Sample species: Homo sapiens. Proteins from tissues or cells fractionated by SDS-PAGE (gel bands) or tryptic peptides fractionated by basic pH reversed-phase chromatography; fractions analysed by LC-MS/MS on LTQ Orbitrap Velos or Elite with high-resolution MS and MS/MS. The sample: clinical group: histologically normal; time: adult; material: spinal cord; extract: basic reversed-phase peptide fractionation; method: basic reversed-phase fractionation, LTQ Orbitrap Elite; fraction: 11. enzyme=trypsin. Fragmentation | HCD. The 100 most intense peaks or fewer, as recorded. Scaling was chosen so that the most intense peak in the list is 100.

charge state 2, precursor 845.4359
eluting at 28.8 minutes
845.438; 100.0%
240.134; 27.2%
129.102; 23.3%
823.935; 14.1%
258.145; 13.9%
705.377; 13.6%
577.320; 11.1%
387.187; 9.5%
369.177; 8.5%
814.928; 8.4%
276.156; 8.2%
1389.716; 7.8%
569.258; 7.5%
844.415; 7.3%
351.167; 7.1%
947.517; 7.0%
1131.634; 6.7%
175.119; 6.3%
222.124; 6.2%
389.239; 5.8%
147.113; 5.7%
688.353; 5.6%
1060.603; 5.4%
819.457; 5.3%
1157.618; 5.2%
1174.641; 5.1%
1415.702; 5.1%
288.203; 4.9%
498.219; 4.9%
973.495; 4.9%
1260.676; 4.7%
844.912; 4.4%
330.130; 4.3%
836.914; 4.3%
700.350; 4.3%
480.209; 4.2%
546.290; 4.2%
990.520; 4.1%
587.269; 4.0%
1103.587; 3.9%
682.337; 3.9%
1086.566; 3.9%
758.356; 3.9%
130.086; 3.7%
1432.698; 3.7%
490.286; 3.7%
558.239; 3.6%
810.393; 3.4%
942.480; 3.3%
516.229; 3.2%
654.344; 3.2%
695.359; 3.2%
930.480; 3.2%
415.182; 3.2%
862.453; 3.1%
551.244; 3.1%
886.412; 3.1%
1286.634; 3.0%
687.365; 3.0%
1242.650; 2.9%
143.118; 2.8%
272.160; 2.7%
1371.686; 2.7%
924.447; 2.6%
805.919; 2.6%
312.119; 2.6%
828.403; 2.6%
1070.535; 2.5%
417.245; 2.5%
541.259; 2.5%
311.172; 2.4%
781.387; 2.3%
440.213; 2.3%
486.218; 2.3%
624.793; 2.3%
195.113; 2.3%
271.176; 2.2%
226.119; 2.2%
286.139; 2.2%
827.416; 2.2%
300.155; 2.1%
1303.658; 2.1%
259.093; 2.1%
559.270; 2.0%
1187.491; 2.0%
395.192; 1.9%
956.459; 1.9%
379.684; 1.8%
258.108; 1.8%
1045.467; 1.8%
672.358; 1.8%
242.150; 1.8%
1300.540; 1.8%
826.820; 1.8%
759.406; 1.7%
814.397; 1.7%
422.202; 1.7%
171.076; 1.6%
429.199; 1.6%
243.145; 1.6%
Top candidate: EKEEAIQR[Deamidated]QSTLEK
Conf.: 99%
Mods: citrullination on R8
Precursor mass error: -0.5 ppm
Explained intensity: 60%
Protein: Formin-like protein 2 (FMNL2, Q96PY5)
Location: 457-470
Precursor neutral mass: 1688.857 Da
Fragment assignments:
129.102  y1-H2O
130.086  y1-NH3
147.113  y1
240.134  b2-H2O
242.150  int(IQ)
258.145  b2
259.093  int(EE)
276.156  y2
312.119  int(EEA-H2O)
330.130  int(EEA)
369.177  b3-H2O
387.187  b3
389.239  y3
490.286  y4
498.219  b4-H2O
516.229  b4
559.270  a5
569.258  b5-H2O
577.320  y5
587.269  b5
672.358  a6
682.337  b6-H2O
687.365  y6-H2O
688.353  y6-NH3
700.350  b6
705.377  y6
810.393  b7-H2O
828.403  b7
836.914  parent-NH3^2+
845.438  parent^2+
862.453  y7
973.495  y8-NH3
990.520  y8
1086.566  y9-NH3
1157.618  y10-NH3
1174.641  y10
1415.702  y12-NH3